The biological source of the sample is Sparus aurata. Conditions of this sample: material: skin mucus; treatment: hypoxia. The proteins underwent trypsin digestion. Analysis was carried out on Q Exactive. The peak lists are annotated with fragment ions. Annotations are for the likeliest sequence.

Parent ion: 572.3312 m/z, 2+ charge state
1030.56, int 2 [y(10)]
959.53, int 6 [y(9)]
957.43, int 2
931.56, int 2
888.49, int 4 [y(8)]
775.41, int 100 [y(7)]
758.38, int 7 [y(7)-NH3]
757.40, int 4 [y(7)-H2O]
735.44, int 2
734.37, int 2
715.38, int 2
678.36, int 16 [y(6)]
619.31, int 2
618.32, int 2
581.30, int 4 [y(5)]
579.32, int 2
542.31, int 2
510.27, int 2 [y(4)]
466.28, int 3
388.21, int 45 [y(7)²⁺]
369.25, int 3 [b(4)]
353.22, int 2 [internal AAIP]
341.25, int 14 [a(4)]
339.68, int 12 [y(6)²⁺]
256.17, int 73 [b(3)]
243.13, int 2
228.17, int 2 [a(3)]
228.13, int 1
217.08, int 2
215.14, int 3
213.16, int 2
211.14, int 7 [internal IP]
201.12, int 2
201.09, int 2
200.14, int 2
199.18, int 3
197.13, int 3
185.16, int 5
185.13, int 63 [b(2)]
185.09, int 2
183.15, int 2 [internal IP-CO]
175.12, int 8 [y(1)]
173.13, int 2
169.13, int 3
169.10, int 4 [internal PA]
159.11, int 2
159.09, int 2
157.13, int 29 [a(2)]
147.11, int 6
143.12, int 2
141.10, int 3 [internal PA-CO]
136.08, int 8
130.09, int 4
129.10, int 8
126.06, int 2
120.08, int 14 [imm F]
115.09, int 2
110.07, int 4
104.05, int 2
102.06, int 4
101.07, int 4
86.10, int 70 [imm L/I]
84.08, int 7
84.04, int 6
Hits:
1. LAAIPPAFSTR, 0.99
Elemental formula: C53H86N14O14 | Theoretical neutral mass: 1142.6448 Da | Explained intensity: 81% | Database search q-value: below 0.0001 | Protein's organism: Sparus aurata | Measured neutral mass: 1142.648 Da | Stretches of unproven order: F8-T10